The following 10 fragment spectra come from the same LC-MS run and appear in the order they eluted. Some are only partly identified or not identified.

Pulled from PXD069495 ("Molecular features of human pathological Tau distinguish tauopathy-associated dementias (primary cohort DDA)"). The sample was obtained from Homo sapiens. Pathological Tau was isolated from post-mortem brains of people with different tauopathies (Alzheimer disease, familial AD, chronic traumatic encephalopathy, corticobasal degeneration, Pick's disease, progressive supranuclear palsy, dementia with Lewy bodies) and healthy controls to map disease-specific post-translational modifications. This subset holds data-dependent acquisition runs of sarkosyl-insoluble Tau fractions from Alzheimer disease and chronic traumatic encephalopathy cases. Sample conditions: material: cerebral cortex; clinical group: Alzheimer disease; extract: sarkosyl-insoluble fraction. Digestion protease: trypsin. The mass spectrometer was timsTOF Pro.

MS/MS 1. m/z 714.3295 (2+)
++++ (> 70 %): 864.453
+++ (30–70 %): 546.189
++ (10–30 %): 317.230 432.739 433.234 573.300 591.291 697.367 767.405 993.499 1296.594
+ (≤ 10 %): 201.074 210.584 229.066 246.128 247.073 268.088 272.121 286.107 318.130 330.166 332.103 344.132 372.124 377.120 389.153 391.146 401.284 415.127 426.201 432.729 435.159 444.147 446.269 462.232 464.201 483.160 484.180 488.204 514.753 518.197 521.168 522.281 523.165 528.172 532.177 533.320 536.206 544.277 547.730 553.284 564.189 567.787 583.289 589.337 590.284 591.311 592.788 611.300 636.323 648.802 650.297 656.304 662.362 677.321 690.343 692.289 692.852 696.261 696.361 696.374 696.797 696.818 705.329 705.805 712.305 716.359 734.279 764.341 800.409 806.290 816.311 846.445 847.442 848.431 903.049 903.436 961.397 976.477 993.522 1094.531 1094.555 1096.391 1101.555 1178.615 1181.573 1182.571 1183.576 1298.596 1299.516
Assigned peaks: y2 317.230, y3 446.269, y5 696.374, y6 767.405, y7 864.453, y7++ 432.729, y8 993.499, y9 1094.555, y10 1181.573, y10++ 591.291, y11 1296.594, y11++ 648.802, b2 247.073, b4 435.159, b5 564.189, y7-H2O 846.445, y7-NH3 847.442, y8-NH3 976.477, b2-H2O 229.066, b5-H2O 546.189, precursor-H2O++ 705.329, precursor-NH3++ 705.805, internal STE 318.130, internal PAYSEK[Methyl] 690.343
Best hit: MDSTEPAYSEK[Methyl]R - moderate, 70% or MDSTEPAYSEKR[Methyl] - very low, 10% or MDSTEPAYSE[Methyl]KR - very low, 5%
The fragments leave the site open.
From protein: Elongation factor 1-alpha 2 (EEF1A2, Q05639)

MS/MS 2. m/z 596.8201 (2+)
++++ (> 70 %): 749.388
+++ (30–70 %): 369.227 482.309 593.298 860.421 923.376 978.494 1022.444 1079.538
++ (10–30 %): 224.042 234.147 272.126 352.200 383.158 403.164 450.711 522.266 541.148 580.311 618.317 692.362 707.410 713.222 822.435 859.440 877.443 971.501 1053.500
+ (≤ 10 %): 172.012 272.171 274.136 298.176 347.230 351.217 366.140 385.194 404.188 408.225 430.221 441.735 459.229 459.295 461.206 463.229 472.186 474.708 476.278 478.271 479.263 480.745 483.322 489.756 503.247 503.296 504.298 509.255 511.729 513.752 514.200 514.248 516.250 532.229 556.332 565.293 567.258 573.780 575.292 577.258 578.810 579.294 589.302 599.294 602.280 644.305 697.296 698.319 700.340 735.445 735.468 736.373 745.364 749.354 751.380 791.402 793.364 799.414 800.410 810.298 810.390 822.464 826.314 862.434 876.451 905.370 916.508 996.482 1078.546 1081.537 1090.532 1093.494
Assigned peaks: y2 234.147, y3 347.230, y4 478.271, y5 593.298, y6 692.362, y7 749.388, y8 877.443, y9 978.494, y9++ 489.756, y10 1079.538, y5-H2O 575.292, y8-H2O 859.440, y8-NH3 860.421, y8-H2O++ 430.221, y9-H2O++ 480.745, b3-H2O 298.176, internal GVD 272.126, internal GVDM 403.164, internal VDMI 459.229
Best hit: LTTQGVDMISK - very high, 99%
Chemical formula: C50H89N13O18S | Precursor error: +7.3 ppm | Matched intensity: 33% | From protein: Cytoplasmic dynein 1 heavy chain 1 (DYNC1H1, Q14204)

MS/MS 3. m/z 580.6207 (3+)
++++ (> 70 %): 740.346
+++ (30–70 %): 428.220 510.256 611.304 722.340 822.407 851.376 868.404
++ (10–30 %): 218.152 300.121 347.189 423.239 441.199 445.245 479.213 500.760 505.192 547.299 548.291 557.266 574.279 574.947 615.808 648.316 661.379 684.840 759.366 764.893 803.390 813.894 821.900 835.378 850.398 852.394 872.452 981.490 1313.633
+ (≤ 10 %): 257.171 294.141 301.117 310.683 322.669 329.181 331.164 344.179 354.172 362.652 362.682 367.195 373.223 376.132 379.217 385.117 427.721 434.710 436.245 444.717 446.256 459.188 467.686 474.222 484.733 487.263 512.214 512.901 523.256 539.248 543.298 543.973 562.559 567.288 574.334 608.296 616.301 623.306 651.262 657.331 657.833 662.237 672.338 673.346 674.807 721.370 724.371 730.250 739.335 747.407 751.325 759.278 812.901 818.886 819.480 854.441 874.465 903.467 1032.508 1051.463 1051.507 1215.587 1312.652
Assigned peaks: y2 218.152, y3 347.189, y4 510.256, y5 611.304, y6 740.346, y7 868.404, y7++ 434.710, y8 981.490, y10 1215.587, y10++ 608.296, y11 1312.652, y14++ 821.900, b3 300.121, b4 428.220, b6 672.338, b7 759.366, b8 872.452, b9++ 500.760, b11++ 615.808, y3-H2O 329.181, y6-H2O 722.340, y7-H2O 850.398, y7-NH3 851.376, y9-NH3 1051.507, y11-NH3++ 648.316, y14-H2O++ 812.901, b8-H2O 854.441, b8-H2O++ 427.721, precursor-NH3+++ 574.947, internal DSK 331.164, internal KPF 373.223, internal PFSL 445.245, y14++ isotope 822.407
Best hit: PDSKPFSLQETYEAK - very high, 99%
Chemical formula: C78H118N18O27 | Precursor error: -0.6 ppm | Matched intensity: 56%

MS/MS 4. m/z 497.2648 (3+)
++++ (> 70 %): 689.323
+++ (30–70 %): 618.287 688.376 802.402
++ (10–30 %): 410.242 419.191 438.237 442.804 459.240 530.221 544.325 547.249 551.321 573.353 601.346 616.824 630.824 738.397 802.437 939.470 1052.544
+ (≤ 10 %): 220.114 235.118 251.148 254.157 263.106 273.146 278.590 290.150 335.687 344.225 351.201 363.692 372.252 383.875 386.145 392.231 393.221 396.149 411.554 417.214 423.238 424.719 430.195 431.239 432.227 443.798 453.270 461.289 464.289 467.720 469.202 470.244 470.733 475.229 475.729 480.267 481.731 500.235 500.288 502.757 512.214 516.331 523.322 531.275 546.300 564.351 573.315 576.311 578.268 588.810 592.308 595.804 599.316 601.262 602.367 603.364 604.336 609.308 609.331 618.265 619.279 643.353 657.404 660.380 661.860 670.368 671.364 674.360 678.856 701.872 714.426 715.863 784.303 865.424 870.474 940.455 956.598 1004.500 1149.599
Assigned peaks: y2 290.150, y3 419.191, y4 547.249, y5 618.287, y6 689.323, y7 802.402, y8 939.470, y8++ 470.244, y9 1052.544, y10 1149.599, y11++ 616.824, y11+++ 411.554, y13++ 701.872, b5 438.237, b6 551.321, b7 688.376, y4-NH3 530.221, y5-NH3 601.262, b7-H2O 670.368, b7-H2O++ 335.687, b8-H2O++ 392.231, b12-NH3++ 592.308, a5 410.242, a6 523.322, a7 660.380, internal T[Dehydrated]PLH 431.239, internal PLHL 461.289, internal PLHLAA 603.364
Best hit: SGLT[Dehydrated]PLHLAAQEDR - high, 85%
Chemical formula: C64H104N20O21 | Precursor error: +2.7 ppm | Matched intensity: 52% | From protein: Ankyrin-3 (ANK3, Q12955)

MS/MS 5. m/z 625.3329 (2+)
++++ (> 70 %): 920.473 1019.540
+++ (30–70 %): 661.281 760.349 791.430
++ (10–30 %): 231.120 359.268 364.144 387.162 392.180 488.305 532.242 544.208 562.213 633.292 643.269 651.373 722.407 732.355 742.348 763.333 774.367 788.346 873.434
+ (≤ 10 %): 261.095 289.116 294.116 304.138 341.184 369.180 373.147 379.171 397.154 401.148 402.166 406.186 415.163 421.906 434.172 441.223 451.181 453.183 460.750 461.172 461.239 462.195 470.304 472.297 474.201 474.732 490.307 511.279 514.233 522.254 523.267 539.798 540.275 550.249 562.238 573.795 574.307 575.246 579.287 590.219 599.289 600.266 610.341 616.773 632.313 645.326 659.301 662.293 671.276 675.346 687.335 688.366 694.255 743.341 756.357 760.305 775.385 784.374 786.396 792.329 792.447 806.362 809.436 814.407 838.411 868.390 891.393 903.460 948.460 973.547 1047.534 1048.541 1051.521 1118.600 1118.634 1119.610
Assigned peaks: y3 359.268, y4 488.305, y5 651.373, y6 722.407, y7 791.430, y8 920.473, y9 1019.540, y10 1118.600, b2 231.120, b6 599.289, b8 891.393, y4-H2O 470.304, b4-H2O 441.223, internal VES[Dehydrated]A 369.180, internal YEV 392.180, y10 isotope 1119.610
Best hit: MVVES[Dehydrated]AYEVIK - high, 85% or MVVE[Dehydrated]SAYEVIK - very low, 5%
The fragments leave the site open.
Chemical formula: C57H92N12O17S | Precursor error: +7.1 ppm | Matched intensity: 35% | From protein: L-lactate dehydrogenase B chain (LDHB, P07195)

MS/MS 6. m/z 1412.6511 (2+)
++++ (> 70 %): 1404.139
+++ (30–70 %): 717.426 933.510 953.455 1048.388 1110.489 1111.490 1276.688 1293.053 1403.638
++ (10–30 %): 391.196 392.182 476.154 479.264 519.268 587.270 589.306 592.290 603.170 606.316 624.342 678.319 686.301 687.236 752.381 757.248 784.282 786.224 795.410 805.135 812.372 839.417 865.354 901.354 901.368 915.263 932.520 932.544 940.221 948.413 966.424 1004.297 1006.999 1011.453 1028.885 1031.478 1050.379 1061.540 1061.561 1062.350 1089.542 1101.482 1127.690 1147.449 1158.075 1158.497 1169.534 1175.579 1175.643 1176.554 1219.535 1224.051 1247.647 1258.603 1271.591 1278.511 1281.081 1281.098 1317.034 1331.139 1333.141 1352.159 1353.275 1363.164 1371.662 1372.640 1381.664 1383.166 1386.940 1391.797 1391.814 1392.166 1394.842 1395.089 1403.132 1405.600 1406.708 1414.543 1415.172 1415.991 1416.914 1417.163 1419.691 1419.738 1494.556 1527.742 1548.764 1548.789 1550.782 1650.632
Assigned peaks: y6 717.426, y8 932.520, y9 1061.561, y13 1419.738, y14 1548.789, y15++ 839.417, y22++ 1224.051, b5 606.316, b8 901.354, b9 1048.388, b10 1147.449, b15 1650.632, y17-H2O++ 953.455, y20-NH3++ 1101.482, y21-H2O++ 1158.497, y23-H2O++ 1271.591, precursor-H2O++ 1403.638, precursor-NH3++ 1404.139
Best hit: TYLLDGSC[Trioxidation]M[Oxidation]VEESGTLESQLEATKR - low, 40%

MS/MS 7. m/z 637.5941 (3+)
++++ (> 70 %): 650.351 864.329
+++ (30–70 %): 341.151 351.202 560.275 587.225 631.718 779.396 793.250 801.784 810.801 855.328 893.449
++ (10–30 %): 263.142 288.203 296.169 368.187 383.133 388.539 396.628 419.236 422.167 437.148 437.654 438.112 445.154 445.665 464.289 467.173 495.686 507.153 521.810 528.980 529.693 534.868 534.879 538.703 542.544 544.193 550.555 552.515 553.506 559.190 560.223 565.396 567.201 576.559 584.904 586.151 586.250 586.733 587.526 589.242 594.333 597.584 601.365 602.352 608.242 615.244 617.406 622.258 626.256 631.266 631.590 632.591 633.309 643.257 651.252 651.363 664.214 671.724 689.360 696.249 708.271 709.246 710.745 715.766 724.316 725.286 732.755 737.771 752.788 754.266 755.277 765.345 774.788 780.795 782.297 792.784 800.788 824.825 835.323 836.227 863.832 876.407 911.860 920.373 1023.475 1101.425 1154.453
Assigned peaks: y3 351.202, y4 464.289, y6 650.351, y7 779.396, y8 893.449, y10++ 560.275, y11++ 651.252, y13++ 782.297, y14++ 863.832, y15++ 920.373, y8-NH3 876.407, y12-H2O++ 715.766, y14-NH3++ 855.328, y15-NH3++ 911.860, precursor-H2O+++ 631.590
Best hit: ALYDFEPENEGELGFK, carrying an iron(III) ion in place of three protons (+52.911 Da) at an undetermined site - high, 90%
From protein: Endophilin-A1 (SH3GL2, Q99962)

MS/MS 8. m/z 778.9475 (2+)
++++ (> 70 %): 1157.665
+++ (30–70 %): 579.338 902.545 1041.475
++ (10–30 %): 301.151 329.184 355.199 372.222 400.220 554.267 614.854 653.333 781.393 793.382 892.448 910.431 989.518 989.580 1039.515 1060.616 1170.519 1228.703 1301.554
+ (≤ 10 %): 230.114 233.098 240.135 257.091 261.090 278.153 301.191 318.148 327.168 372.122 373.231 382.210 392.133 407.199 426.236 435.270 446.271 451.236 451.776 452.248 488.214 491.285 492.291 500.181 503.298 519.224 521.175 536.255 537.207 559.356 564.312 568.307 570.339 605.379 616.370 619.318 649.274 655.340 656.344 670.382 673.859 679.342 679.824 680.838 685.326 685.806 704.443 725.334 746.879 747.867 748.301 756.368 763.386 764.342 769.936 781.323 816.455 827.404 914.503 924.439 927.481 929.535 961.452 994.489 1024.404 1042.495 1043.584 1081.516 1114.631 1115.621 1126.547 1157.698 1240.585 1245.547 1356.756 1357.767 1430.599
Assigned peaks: y3 435.270, y4 492.291, y5 605.379, y6 704.443, y8 902.545, y8++ 451.776, y9 989.580, y10 1060.616, y11 1157.665, y11++ 579.338, y12 1228.703, y12++ 614.854, y14 1356.756, b4 329.184, b5 400.220, b7 568.307, b8 655.340, y10-NH3 1043.584, b3-H2O 240.135, b5-H2O 382.210, a5 372.222, precursor-H2O++ 769.936, internal TGA 230.114, internal TGAA 301.151, internal APAS 327.168, y14 isotope 1357.767
Best hit: VTGAAPASPTVLGFLR - very high, 99%
Chemical formula: C71H117N19O20 | Precursor error: +5.3 ppm | Matched intensity: 45% | From protein: Long-chain-fatty-acid--CoA ligase 6 (ACSL6, Q9UKU0)

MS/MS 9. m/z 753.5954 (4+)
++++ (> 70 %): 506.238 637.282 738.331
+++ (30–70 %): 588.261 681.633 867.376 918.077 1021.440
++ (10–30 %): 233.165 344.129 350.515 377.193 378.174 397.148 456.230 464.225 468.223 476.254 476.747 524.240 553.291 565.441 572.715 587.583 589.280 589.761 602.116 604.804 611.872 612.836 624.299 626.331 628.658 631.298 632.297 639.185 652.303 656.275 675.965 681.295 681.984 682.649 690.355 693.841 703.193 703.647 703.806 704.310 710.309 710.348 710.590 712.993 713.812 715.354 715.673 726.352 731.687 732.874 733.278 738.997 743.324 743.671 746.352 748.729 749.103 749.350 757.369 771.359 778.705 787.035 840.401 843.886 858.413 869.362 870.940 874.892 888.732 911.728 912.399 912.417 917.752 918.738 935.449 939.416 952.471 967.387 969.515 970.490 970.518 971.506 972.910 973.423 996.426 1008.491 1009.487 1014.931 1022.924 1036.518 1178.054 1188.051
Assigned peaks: y3 377.193, y4 506.238, y5 637.282, y6 738.331, y7 867.376, y16++ 972.910, y17++ 1021.440, y17+++ 681.295, y20++ 1178.054, y23+++ 888.732, y24+++ 917.752, b9 970.490, b17++ 935.449, b19+++ 715.673, b21++ 1188.051, b8-NH3 840.401, b9-H2O 952.471, b9-H2O++ 476.747, a2 233.165, precursor-H2O++++ 749.103, precursor-NH3++++ 749.350, internal SN[Deamidated]GH 397.148
Best hit: FLSN[Deamidated]GHVTIPGQQDKDMFQETMEAMR - low, 50% or FLSNGHVTIPGQQDKDMFQETMEAMR via the M+1 peak - very low, 25% or FLSNGHVTIPGQQDKDMFQ[Deamidated]ETMEAMR - very low, 10%
From protein: Myosin-9 (MYH9, P35579)

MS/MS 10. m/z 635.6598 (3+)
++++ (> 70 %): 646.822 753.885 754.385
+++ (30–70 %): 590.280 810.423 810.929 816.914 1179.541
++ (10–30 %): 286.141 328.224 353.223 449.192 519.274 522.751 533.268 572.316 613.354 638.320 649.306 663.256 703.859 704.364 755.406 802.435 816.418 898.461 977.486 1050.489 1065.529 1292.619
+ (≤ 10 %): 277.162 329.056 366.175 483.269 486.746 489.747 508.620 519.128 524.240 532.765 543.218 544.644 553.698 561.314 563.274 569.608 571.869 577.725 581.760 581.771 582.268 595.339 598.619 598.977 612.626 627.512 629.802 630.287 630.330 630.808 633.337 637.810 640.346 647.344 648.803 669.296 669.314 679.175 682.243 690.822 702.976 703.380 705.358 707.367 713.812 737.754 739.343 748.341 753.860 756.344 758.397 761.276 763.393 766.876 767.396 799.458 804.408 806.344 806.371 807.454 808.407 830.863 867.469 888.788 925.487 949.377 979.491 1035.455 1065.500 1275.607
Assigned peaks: y3 519.274, y7 977.486, y8++ 532.765, y9 1179.541, y9++ 590.280, y10 1292.619, y10++ 646.822, y12++ 753.885, y13++ 810.423, b3 286.141, b6 613.354, y8-NH3++ 524.240, y9-NH3++ 581.760, y10-NH3 1275.607, y10-H2O++ 637.810, b6-H2O 595.339, internal ILT 328.224, y12++ isotope 754.385
Best hit: GDILTLLN[Deamidated]STNKDWWK - moderate, 65% or GDILTLLNSTN[Deamidated]KDWWK - very low, 10%
The fragments leave the site open.